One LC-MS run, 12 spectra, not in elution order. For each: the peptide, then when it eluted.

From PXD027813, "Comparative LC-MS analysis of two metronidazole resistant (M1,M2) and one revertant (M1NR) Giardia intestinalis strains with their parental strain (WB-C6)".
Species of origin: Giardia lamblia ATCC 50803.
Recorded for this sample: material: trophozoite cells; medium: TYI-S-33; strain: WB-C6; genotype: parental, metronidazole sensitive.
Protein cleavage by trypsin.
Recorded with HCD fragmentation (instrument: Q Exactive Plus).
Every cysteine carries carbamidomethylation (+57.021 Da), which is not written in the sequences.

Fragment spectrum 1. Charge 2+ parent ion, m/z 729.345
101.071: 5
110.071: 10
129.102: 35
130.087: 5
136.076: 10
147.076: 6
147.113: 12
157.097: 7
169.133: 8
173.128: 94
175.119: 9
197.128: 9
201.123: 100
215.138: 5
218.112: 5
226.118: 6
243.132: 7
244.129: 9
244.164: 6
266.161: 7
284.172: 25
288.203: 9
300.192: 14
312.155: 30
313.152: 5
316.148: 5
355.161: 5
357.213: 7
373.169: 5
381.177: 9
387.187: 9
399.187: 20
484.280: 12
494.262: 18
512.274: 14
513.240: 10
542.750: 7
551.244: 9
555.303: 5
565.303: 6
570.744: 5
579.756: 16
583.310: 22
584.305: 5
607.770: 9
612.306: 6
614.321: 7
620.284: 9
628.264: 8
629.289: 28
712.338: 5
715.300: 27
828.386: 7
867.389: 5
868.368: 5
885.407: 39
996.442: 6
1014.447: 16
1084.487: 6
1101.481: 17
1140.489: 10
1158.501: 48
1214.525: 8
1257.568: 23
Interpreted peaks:
ion	m/z
y(1)	147.113
y(2)	284.172
y(4)	513.240
y(5)	628.264
y(6)	715.300
y(7)	828.386
y(8)	885.407
y(9)	1014.447
y(10)	1101.481
y(10) 2+	551.244
y(11)	1158.501
y(11) 2+	579.756
y(12)	1257.568
y(12) 2+	629.289
b(2)	201.123
b(3)	300.192
b(4)	357.213
y(1)-H2O	129.102
y(1)-NH3	130.087
y(2)-H2O	266.161
y(8)-H2O	867.389
y(9)-H2O	996.442
y(11)-H2O	1140.489
y(11)-H2O 2+	570.744
y(12)-H2O 2+	620.284
a(2)	173.128
internal VG	157.097
internal VGS-H2O	226.118
internal VGS	244.129
internal LSD	316.148
internal VGSE	373.169
internal SEGL	387.187
H immonium	110.071
Best match: SIVGSEGLSDNDHK
Confidence in the match: 99%
Eluted at 31.2 min

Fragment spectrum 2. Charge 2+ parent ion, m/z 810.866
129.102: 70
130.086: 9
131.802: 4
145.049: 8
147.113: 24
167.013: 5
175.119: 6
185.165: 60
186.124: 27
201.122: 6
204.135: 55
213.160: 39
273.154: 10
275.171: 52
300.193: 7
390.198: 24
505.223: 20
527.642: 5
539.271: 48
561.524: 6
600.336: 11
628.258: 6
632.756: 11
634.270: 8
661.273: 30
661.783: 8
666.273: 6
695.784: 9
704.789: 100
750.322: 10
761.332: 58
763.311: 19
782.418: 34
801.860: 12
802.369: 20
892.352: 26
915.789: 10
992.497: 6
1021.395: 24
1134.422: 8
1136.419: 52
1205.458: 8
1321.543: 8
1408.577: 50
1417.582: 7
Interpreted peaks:
ion	m/z
y(1)	147.113
y(2)	204.135
y(3)	275.171
y(4)	390.198
y(5)	505.223
y(6)	634.270
y(7)	763.311
y(8)	892.352
y(9)	1021.395
y(10)	1136.419
y(11) 2+	632.756
y(12)	1321.543
y(12) 2+	661.273
y(13)	1408.577
y(13) 2+	704.789
y(14) 2+	761.332
b(2)	213.160
b(3)	300.193
b(6)	600.336
b(13)	1417.582
y(1)-H2O	129.102
y(1)-NH3	130.086
y(2)-H2O	186.124
y(13)-H2O 2+	695.784
a(2)	185.165
parent-H2O 2+	801.860
internal LS	201.122
internal SGK	273.154
parent-H2O 2+ iso1	802.369
Best match: VLSGKDEEEEDDAGK
Confidence in the match: 99%
Eluted at 18.5 min

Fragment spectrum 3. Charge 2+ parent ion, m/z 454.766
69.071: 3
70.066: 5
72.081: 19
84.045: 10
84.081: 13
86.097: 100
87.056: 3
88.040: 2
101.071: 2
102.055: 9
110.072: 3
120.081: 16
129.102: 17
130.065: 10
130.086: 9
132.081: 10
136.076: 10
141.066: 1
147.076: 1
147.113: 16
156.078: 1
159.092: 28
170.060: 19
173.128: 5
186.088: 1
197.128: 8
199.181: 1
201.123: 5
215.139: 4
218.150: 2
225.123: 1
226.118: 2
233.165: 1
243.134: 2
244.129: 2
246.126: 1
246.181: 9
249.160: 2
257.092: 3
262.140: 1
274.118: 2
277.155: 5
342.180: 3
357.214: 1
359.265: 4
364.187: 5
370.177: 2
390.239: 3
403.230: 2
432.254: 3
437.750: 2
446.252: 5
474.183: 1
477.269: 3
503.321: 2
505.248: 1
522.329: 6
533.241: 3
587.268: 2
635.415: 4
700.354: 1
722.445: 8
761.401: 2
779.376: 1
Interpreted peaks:
ion	m/z
y(1)	147.113
y(2)	246.181
y(3)	359.265
y(4)	522.329
y(5)	635.415
y(6)	722.445
b(2)	274.118
y(1)-H2O	129.102
y(1)-NH3	130.086
a(2)	246.126
parent-NH3 2+	446.252
internal SI-CO	173.128
internal SI	201.123
internal IY-CO	249.160
internal IY	277.155
internal SIY	364.187
internal IYL	390.239
internal SIYL	477.269
V immonium	72.081
K-NH3 immonium	84.081
L/I immonium	86.097
Y immonium	136.076
W immonium	159.092
Best match: WSIYLVK
Confidence in the match: 99%
Eluted at 74.8 min

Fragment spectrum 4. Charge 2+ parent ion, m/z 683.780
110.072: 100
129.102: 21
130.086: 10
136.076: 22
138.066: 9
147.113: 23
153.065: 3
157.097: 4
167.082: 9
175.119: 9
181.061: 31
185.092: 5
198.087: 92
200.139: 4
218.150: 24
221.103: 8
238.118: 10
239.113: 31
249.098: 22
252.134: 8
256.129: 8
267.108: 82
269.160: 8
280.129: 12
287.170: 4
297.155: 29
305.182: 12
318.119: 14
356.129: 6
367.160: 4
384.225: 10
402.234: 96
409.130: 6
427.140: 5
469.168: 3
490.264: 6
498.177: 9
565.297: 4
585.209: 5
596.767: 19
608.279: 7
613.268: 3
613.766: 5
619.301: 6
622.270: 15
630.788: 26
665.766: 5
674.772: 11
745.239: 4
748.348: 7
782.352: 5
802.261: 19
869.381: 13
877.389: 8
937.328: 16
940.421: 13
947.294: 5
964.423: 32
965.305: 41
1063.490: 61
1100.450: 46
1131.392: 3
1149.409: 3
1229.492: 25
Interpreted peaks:
ion	m/z
y(1)	147.113
y(2)	218.150
y(3)	305.182
y(4)	402.234
y(5)	565.297
y(7)	782.352
y(8)	869.381
y(9)	940.421
y(10)	1100.450
y(11)	1229.492
b(2)	267.108
b(3)	427.140
b(4)	498.177
b(5)	585.209
b(6)	745.239
b(7)	802.261
b(10)	1149.409
y(1)-H2O	129.102
y(1)-NH3	130.086
y(2)-H2O	200.139
y(3)-H2O	287.170
y(4)-H2O	384.225
b(2)-H2O	249.098
b(3)-H2O	409.130
b(10)-H2O	1131.392
a(2)	239.113
parent-H2O 2+	674.772
internal PS-CO	157.097
internal PS-H2O	167.082
internal PS	185.092
internal PSA-H2O	238.118
internal PSA	256.129
H immonium	110.072
Y immonium	136.076
Best match: HECASCGYPSAK
Confidence in the match: 99%
Eluted at 13.3 min

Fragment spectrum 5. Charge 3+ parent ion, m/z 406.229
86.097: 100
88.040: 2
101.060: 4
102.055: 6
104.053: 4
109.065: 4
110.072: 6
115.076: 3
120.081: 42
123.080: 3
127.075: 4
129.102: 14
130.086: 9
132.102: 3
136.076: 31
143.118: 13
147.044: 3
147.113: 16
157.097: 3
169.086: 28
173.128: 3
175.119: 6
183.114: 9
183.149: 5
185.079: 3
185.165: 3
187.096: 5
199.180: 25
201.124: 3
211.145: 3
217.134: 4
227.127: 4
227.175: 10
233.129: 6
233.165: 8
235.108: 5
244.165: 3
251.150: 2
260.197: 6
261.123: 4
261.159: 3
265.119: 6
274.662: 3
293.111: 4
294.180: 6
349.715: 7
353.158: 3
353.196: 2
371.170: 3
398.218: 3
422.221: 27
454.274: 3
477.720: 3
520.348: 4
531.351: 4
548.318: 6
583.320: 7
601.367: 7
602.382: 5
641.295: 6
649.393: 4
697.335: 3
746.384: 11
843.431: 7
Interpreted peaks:
ion	m/z
y(1)	147.113
y(2)	260.197
y(4)	454.274
y(5)	583.320
y(6)	746.384
y(7)	843.431
y(7) 2+	422.221
b(2)	227.175
y(1)-H2O	129.102
y(1)-NH3	130.086
a(2)	199.180
internal PY-CO	233.129
internal LF-CO	233.165
internal HL	251.150
internal PY	261.123
internal LF	261.159
internal YE-CO	265.119
internal YE	293.111
L/I immonium	86.097
E immonium	102.055
H immonium	110.072
F immonium	120.081
Y immonium	136.076
Best match: LLFPYEGHLK
Confidence in the match: 99%
Eluted at 62.8 min

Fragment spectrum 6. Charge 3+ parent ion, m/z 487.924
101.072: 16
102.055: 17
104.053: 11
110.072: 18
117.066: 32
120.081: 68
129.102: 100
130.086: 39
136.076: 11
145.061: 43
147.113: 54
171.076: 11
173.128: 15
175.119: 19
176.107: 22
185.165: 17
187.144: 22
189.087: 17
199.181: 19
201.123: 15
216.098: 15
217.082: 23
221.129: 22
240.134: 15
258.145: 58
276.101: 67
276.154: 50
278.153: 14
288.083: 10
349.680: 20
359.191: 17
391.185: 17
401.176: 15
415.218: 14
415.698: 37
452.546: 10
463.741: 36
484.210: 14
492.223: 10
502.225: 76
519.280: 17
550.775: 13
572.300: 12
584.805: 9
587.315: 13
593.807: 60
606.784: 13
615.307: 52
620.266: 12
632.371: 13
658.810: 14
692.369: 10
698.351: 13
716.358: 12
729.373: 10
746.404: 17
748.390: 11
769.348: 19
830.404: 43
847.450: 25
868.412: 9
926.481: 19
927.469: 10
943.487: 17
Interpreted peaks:
ion	m/z
y(1)	147.113
y(2)	276.154
y(3)	391.185
y(4)	519.280
y(5)	632.371
y(6)	746.404
y(7)	847.450
b(3)	401.176
b(4)	502.225
b(5)	615.307
b(6)	716.358
b(7)	830.404
b(7) 2+	415.698
b(8)	943.487
b(10) 2+	593.807
y(1)-H2O	129.102
y(1)-NH3	130.086
y(2)-H2O	258.145
y(6)-NH3	729.373
y(7)-H2O 2+	415.218
y(10)-NH3 2+	587.315
b(4)-H2O	484.210
b(6)-H2O	698.351
b(6)-H2O 2+	349.680
b(8)-NH3 2+	463.741
b(10)-H2O 2+	584.805
internal TN	216.098
E immonium	102.055
Best match: RDETITNLKDEK
Confidence in the match: 99%
Eluted at 22.7 min

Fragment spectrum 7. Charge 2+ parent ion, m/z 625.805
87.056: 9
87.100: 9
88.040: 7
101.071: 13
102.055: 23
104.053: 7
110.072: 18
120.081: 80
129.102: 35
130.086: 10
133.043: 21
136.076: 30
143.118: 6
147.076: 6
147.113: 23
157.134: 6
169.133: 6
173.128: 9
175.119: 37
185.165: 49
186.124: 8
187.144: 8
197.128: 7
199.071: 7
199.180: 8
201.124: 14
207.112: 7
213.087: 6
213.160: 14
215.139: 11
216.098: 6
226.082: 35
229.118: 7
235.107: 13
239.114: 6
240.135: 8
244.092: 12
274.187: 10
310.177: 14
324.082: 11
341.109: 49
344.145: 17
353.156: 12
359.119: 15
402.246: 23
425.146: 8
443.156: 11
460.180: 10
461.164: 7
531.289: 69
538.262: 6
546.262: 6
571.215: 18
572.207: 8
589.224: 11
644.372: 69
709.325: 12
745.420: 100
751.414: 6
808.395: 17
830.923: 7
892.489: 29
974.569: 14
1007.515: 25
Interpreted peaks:
ion	m/z
y(1)	175.119
y(2)	274.187
y(3)	402.246
y(4)	531.289
y(5)	644.372
y(6)	745.420
y(7)	892.489
y(8)	1007.515
b(2)	244.092
b(3)	359.119
b(2)-H2O	226.082
b(3)-H2O	341.109
b(5)-H2O	589.224
a(1)	102.055
a(2)	216.098
internal TI-CO	187.144
internal TI-H2O	197.128
internal TI	215.139
N immonium	87.056
D immonium	88.040
Q immonium	101.071
F immonium	120.081
Best match: ENDFTIEQVR
Confidence in the match: 99%
Eluted at 54.9 min

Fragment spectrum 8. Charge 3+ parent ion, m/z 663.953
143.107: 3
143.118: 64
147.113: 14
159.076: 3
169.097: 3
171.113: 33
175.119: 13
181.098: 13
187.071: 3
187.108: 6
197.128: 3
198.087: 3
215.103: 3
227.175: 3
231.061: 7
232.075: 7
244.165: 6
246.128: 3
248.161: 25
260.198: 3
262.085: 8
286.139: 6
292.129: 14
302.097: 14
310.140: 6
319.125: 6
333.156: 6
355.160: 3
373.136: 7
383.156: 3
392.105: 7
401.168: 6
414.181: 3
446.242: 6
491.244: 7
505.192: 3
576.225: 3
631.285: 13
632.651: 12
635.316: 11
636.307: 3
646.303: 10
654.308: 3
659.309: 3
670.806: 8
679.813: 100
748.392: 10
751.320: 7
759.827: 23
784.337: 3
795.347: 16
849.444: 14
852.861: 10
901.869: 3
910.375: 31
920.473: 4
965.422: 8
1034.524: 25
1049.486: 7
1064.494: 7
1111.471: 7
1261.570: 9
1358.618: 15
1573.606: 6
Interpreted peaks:
ion	m/z
y(1)	147.113
y(2)	248.161
y(4)	491.244
y(4) 2+	246.128
y(9)	1049.486
y(11)	1261.570
y(11) 2+	631.285
y(12)	1358.618
y(12) 2+	679.813
y(13) 2+	759.827
y(14) 2+	795.347
y(15) 2+	852.861
y(16) 2+	910.375
b(2)	171.113
b(3)	286.139
b(4)	401.168
y(12)-H2O 2+	670.806
y(13)-NH3 2+	751.320
b(4)-H2O	383.156
a(2)	143.118
internal AS	159.076
internal DA	187.071
internal VD-CO	187.108
internal VD	215.103
internal DD	231.061
internal AC	232.075
internal DDA	302.097
internal PPD	310.140
internal EDQ	373.136
Best match: AVDDACPPDASREDQDTK
Confidence in the match: 99%
Eluted at 26.1 min

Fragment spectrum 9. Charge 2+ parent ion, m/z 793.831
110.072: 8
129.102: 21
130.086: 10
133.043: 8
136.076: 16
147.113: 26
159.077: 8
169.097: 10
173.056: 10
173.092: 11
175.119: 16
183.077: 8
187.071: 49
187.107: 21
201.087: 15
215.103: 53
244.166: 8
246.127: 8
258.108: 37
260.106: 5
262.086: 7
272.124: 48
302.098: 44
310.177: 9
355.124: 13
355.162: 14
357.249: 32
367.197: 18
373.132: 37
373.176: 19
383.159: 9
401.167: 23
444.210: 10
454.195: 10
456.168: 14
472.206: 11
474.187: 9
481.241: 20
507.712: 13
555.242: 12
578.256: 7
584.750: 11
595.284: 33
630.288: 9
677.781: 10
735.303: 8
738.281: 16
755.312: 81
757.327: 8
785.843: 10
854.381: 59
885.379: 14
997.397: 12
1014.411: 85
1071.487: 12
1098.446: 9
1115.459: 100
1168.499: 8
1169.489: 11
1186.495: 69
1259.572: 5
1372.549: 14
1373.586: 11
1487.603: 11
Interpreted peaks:
ion	m/z
y(1)	147.113
y(2)	310.177
y(3)	367.197
y(4)	481.241
y(5)	595.284
y(6)	755.312
y(7)	854.381
y(8)	1014.411
y(8) 2+	507.712
y(9)	1115.459
y(10)	1186.495
y(12)	1372.549
y(13)	1487.603
b(2)	215.103
b(3)	272.124
b(4)	401.167
b(5)	472.206
y(1)-H2O	129.102
y(1)-NH3	130.086
y(5)-NH3	578.256
y(6)-NH3	738.281
y(8)-NH3	997.397
y(9)-NH3	1098.446
y(10)-H2O	1168.499
y(10)-H2O 2+	584.750
y(12)-H2O 2+	677.781
b(4)-H2O	383.159
b(5)-H2O	454.195
b(6)-H2O	555.242
a(2)	187.107
a(5)	444.210
internal GE-CO	159.077
internal DG	173.056
internal AT	173.092
internal EA-H2O	183.077
internal GE	187.071
internal EA	201.087
internal GEA	258.108
internal CV	260.106
internal TC	262.086
internal DGE	302.098
internal DGEA	373.132
C(cam) immonium	133.043
Y immonium	136.076
Best match: VDGEATCVCNNGYK
Confidence in the match: 99%
Eluted at 31.6 min

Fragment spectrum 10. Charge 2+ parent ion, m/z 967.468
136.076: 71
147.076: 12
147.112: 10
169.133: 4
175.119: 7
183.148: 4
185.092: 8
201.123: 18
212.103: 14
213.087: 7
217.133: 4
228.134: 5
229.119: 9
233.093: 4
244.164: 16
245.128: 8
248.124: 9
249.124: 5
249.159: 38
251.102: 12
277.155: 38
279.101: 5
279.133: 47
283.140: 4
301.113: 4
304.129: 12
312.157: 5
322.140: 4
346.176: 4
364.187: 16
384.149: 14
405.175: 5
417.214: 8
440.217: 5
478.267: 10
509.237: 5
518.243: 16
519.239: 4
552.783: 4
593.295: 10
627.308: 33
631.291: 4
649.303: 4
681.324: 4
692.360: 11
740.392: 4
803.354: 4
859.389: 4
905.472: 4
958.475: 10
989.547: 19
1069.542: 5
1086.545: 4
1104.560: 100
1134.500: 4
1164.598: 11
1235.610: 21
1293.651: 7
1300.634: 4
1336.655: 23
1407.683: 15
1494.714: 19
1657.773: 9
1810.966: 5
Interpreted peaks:
ion	m/z
y(1)	147.112
y(4)	478.267
y(5)	593.295
y(6)	692.360
y(10)	1104.560
y(10) 2+	552.783
y(11)	1235.610
y(12)	1336.655
y(13)	1407.683
y(14)	1494.714
y(15)	1657.773
b(2)	277.155
b(3)	440.217
y(10)-H2O	1086.545
b(4)-H2O	509.237
b(6)-H2O	681.324
a(2)	249.159
internal PS	185.092
internal EV-CO	201.123
internal EV	229.119
internal TM	233.093
internal YS	251.102
internal YSA-H2O	304.129
internal YSA	322.140
internal LYS-H2O	346.176
internal LYS	364.187
Y immonium	136.076
Best match: YLYSATMPSEVVDTMVK
Confidence in the match: 99%
Eluted at 90.5 min

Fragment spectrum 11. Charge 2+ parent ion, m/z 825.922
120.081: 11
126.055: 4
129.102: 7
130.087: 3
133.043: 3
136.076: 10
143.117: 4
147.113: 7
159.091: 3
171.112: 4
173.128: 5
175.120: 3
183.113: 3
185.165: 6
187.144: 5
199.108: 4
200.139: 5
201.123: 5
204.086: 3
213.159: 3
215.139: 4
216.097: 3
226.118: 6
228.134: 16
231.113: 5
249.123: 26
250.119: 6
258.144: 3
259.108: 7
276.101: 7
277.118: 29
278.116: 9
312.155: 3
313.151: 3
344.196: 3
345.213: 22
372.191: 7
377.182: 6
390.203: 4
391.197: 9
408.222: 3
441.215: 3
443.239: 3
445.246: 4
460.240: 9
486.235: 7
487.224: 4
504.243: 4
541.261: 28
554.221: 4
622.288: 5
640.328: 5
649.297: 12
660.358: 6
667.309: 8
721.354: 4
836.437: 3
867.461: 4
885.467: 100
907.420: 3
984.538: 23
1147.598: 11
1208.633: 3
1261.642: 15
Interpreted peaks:
ion	m/z
y(1)	147.113
y(3)	345.213
y(4)	460.240
y(6)	660.358
y(8)	885.467
y(8) 2+	443.239
y(9)	984.538
y(10)	1147.598
y(11)	1261.642
b(2)	277.118
b(3)	390.203
b(4)	504.243
b(5)	667.309
y(1)-H2O	129.102
y(1)-NH3	130.087
y(8)-H2O	867.461
b(2)-H2O	259.108
b(3)-H2O	372.191
b(4)-H2O	486.235
b(5)-H2O	649.297
a(2)	249.123
internal PT-CO	171.112
internal SI-CO	173.128
internal SI-H2O	183.113
internal PT	199.108
internal IN-CO	200.139
internal SI	201.123
internal QS	216.097
internal PQ	226.118
internal IN	228.134
internal PQS	313.151
internal NYV	377.182
internal INY	391.197
internal PQSID	541.261
F immonium	120.081
Y immonium	136.076
Best match: EFINYVPQSIDPTK
Confidence in the match: 99%
Eluted at 78.2 min

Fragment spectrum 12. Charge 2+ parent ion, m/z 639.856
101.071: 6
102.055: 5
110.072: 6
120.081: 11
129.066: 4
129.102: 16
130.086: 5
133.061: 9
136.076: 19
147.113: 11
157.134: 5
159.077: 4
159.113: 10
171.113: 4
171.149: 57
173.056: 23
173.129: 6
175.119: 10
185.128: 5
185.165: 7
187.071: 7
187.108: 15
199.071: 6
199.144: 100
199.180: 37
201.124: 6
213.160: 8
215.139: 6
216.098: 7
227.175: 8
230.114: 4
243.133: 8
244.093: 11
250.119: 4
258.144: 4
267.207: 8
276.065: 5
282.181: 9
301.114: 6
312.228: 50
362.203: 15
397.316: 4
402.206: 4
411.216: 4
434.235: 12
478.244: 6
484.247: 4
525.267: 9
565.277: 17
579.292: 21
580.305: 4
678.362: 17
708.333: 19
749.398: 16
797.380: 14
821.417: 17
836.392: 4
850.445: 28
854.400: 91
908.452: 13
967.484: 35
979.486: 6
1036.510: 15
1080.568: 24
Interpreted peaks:
ion	m/z
y(1)	147.113
y(3)	362.203
y(4)	525.267
y(7)	797.380
y(8)	854.400
y(9)	967.484
y(9) 2+	484.247
y(10)	1080.568
b(2)	199.144
b(3)	312.228
y(1)-H2O	129.102
y(1)-NH3	130.086
y(2)-NH3	258.144
y(8)-H2O	836.392
a(2)	171.149
internal IG	171.113
internal VL-CO	185.165
internal LI-CO	199.180
internal VL	213.160
internal SQ	216.098
internal LI	227.175
Q immonium	101.071
Y immonium	136.076
Best match: VVLIGGSQYSQK
Confidence in the match: 99%
Eluted at 46.7 min